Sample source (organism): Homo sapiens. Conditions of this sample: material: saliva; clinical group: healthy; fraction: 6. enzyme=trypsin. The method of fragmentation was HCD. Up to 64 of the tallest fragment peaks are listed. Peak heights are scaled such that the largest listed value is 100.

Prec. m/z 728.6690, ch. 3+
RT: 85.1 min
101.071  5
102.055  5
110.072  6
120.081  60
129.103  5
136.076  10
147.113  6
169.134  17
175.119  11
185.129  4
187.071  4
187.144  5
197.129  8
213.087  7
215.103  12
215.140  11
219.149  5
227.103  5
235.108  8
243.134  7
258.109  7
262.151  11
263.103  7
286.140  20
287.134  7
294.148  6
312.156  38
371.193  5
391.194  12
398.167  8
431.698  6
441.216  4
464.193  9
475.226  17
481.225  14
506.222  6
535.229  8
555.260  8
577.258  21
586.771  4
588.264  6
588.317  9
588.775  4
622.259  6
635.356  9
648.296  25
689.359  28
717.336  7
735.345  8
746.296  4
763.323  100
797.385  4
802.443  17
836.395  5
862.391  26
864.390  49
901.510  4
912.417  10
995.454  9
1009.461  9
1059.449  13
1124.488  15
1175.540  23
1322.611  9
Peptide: YYHASLEPVDFVN[Deamidated]AADESR (confident)
Modifications: deamidation on N13
Source protein: Serpin B13 (SERPINB13, Q9UIV8)
Residues: 127-145
Neutral mass: 2182.985 Da
Labelled peaks:
101.071  5 [unknown]
102.055  5 [imm(E)]
110.072  6 [imm(H)]
120.081  60 [imm(F)]
129.103  5 [unknown]
136.076  10 [imm(Y)]
147.113  6 [unknown]
169.134  17 [PV-CO internal]
175.119  11 [y1]
185.129  4 [unknown]
187.071  4 [N[Deamidated]A internal]
187.144  5 [unknown]
197.129  8 [PV internal]
213.087  7 [unknown]
215.103  12 [VD internal]
215.140  11 [LE-CO internal]
219.149  5 [unknown]
227.103  5 [EP internal]
235.108  8 [DF-CO internal]
243.134  7 [LE internal]
258.109  7 [N[Deamidated]AA internal]
262.151  11 [y2]
263.103  7 [DF internal]
286.140  20 [VN[Deamidated]A internal]
287.134  7 [unknown]
294.148  6 [unknown]
312.156  38 [PVD internal]
371.193  5 [unknown]
391.194  12 [y3]
398.167  8 [unknown]
431.698  6 [y8 2+]
441.216  4 [unknown]
464.193  9 [b3]
475.226  17 [unknown]
481.225  14 [b8 2+]
506.222  6 [y4]
535.229  8 [b4]
555.260  8 [unknown]
577.258  21 [y5]
586.771  4 [unknown]
588.264  6 [unknown]
588.317  9 [unknown]
588.775  4 [unknown]
622.259  6 [b5]
635.356  9 [unknown]
648.296  25 [y6]
689.359  28 [unknown]
717.336  7 [b6-H2O]
735.345  8 [b6]
746.296  4 [y7-NH3]
763.323  100 [y7]
797.385  4 [unknown]
802.443  17 [unknown]
836.395  5 [a7]
862.391  26 [y8]
864.390  49 [b7]
901.510  4 [unknown]
912.417  10 [unknown]
995.454  9 [unknown]
1009.461  9 [y9]
1059.449  13 [unknown]
1124.488  15 [y10]
1175.540  23 [b10]
1322.611  9 [b11]